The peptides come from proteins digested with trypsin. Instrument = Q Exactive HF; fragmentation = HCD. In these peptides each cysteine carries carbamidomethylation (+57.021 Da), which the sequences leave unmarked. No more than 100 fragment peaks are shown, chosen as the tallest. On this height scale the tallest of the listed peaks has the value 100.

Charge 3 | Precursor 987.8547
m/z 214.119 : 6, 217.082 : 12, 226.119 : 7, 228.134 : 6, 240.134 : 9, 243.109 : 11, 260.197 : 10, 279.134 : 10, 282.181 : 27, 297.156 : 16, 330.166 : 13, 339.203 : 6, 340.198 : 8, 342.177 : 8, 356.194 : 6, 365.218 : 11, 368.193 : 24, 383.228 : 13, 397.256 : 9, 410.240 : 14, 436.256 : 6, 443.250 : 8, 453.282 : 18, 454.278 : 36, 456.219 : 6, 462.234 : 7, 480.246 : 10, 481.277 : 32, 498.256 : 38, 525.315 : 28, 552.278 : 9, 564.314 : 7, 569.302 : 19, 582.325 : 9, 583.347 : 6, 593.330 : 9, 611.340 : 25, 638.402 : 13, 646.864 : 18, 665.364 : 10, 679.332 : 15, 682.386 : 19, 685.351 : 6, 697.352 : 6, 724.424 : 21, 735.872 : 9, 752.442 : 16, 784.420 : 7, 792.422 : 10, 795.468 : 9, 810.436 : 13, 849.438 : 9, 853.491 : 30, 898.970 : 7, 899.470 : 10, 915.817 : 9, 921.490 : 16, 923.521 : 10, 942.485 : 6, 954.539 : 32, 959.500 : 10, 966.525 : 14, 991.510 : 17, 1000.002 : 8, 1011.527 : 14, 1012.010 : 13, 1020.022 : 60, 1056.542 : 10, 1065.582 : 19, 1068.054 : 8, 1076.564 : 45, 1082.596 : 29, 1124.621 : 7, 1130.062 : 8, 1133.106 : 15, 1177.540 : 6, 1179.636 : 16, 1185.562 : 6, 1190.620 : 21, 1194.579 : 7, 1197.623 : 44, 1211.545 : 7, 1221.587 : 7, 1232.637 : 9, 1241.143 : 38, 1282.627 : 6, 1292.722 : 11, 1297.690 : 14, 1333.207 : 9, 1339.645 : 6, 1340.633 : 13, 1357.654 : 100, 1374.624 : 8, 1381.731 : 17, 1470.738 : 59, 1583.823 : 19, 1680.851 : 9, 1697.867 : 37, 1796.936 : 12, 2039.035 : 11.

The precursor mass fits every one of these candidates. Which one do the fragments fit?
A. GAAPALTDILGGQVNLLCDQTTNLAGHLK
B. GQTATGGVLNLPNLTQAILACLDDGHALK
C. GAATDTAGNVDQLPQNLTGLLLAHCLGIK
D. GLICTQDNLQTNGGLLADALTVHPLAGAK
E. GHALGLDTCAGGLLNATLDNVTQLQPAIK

Answer A: GAAPALTDILGGQVNLLCDQTTNLAGHLK. b and y ions with a match: 37 for A, 3 for B, 2 for C, 0 for D and 1 for E.

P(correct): 99%
Annotation:
- 214.119: int(VN)
- 217.082: int(TD)
- 228.134: int(QV)
- 240.134: int(AAP)
- 243.109: int(GGQ)
- 260.197: y2
- 282.181: int(PAL)
- 297.156: b4
- 330.166: int(LTD)
- 340.198: a5
- 342.177: int(QVN)
- 356.194: int(LGGQ)
- 368.193: b5
- 383.228: int(PALT)
- 397.256: y3
- 443.250: int(LTDI)
- 453.282: a6
- 454.278: y4
- 481.277: b6
- 498.256: int(PALTD)
- 525.315: y5
- 564.314: b7-H2O
- 582.325: b7
- 611.340: int(PALTDI)
- 638.402: y6
- 679.332: y12++
- 697.352: b8
- 735.872: y13++
- 752.442: y7
- 792.422: y14++
- 810.436: b9
- 849.438: y15++
- 853.491: y8
- 898.970: y16++
- 899.470: y16++ isotope
- 921.490: y26+++
- 923.521: b10
- 954.539: y9
- 991.510: y18++
- 1020.022: y19++
- 1068.054: y20-NH3++
- 1076.564: y20++
- 1082.596: y10
- 1133.106: y21++
- 1190.620: y22++
- 1197.623: y11
- 1232.637: y23-NH3++
- 1241.143: y23++
- 1297.690: y24++
- 1333.207: y25++
- 1339.645: y12-H2O
- 1340.633: y12-NH3
- 1357.654: y12
- 1381.731: y26++
- 1470.738: y13
- 1583.823: y14
- 1680.851: y15-NH3
- 1697.867: y15
- 1796.936: y16
- 2039.035: y19